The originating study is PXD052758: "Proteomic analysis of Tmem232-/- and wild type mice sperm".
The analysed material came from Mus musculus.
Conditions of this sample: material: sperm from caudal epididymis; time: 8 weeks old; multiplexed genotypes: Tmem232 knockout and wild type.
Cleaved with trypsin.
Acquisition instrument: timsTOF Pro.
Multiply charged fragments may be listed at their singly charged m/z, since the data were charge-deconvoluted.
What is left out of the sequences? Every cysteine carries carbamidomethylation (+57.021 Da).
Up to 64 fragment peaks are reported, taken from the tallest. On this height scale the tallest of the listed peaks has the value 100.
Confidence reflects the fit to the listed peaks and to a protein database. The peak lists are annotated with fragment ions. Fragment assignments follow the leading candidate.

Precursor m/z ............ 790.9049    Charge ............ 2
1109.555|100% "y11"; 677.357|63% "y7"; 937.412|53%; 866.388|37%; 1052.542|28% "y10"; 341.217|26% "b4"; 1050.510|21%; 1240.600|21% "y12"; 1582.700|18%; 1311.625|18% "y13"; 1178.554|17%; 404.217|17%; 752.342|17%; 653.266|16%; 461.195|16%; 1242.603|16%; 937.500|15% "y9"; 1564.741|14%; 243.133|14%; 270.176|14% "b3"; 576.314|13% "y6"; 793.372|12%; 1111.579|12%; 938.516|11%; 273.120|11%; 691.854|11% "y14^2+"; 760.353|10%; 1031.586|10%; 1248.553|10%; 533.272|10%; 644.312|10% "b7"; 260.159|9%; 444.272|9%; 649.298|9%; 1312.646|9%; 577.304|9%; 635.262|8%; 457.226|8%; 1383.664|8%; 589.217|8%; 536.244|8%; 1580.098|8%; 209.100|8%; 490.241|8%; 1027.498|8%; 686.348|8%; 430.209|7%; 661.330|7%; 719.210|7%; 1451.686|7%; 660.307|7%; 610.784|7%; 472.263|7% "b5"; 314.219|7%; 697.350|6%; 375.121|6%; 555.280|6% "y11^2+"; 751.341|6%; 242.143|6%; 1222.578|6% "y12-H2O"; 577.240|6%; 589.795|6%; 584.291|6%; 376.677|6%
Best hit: VVAAMGDFLTTATGAR
Probability correct: 99%
Modifications: none | Formula: C68H113N19O22S | Explained intensity: 37% | Cleavages seen: 8 of 15 | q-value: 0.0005 | Protein's organism: Mus musculus | Measured neutral mass: 1579.795 Da | Stretches of unproven order: F8-L9, T11-R16